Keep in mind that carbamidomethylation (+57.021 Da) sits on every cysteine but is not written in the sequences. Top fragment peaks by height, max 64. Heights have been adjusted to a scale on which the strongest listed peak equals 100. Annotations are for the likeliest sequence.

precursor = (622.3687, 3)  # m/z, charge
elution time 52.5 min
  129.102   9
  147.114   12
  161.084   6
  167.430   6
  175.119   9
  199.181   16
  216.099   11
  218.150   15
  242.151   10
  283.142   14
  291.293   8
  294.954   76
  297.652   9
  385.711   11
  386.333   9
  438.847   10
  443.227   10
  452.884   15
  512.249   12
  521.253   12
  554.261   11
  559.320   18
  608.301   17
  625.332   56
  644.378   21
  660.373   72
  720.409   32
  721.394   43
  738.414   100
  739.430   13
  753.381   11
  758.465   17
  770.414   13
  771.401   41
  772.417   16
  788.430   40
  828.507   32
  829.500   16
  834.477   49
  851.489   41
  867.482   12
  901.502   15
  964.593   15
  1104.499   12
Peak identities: 129.102 y1-H2O | 147.114 y1 | 216.099 int. NT | 218.150 y2 | 242.151 int. QI | 283.142 int. PAN | 385.711 y7-H2O^2+ | 443.227 int. TNNI | 512.249 int. PANTQ | 559.320 y5 | 608.301 b6-NH3 | 625.332 b6 | 660.373 y6 | 720.409 b7-H2O | 721.394 b7-NH3 | 738.414 b7 | 770.414 y7-H2O | 771.401 y7-NH3 | 788.430 y7 | 834.477 b8-NH3 | 851.489 b8 | 901.502 y8 | 964.593 b9
Suggested sequence: LPANTQILLLQTNNIAK 99%
Modified residues: none
Calculated mass: 1864.0782 Da
Precursor error: +3.3 ppm
Matched intensity: 66%
Backbone bonds with an ion: 9 of 16
Observed mass: 1864.084 Da

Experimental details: The sample was sourced from Homo sapiens. Proteins were digested with trypsin. Fragmented using HCD.